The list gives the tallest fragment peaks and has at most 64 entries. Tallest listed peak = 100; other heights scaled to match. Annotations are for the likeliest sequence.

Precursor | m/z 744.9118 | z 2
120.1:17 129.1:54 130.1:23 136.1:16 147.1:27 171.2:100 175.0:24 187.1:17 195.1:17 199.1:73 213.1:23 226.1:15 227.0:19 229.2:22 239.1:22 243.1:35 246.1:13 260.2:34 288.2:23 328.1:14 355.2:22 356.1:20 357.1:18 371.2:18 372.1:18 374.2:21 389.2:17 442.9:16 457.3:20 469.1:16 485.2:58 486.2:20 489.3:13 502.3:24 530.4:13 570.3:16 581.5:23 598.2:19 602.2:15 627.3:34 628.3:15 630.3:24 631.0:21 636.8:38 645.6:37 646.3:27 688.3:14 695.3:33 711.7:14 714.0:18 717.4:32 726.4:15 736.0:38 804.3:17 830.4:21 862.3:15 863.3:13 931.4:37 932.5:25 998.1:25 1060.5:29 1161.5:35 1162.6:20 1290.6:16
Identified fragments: 147.1 -> y1 | 246.1 -> y2 | 374.2 -> y3 | 489.3 -> y4 | 602.2 -> y5 | 717.4 -> y6 | 830.4 -> y7 | 931.4 -> y8 | 1060.5 -> y9 | 1161.5 -> y10 | 581.5 -> y10^2 | 1290.6 -> y11 | 695.3 -> y12^2 | 199.1 -> b2 | 328.1 -> b3 | 129.1 -> y1-H2O | 229.2 -> y2-NH3 | 171.2 -> a2 | 530.4 -> a5 | 736.0 -> prec-H2O^2 | 932.5 -> y8+i | 1162.6 -> y10+i
Putative peptide: VVETETIDLDKVK
How sure: near certain, 99%
Mods: none; Formula: C65H113N15O24; Precursor mass error: +0.5 ppm; Share of listed intensity explained: 43%; Cleavages seen: 12 of 12; Stretches of unproven order: none

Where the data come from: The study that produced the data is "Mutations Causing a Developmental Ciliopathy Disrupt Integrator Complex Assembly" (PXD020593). The study covers Drosophila melanogaster and Homo sapiens. Conditions of this sample: strain: S2. Proteolysis: trypsin. Data were collected on Orbitrap Fusion. Fragment m/z values are accurate only to about 0.5.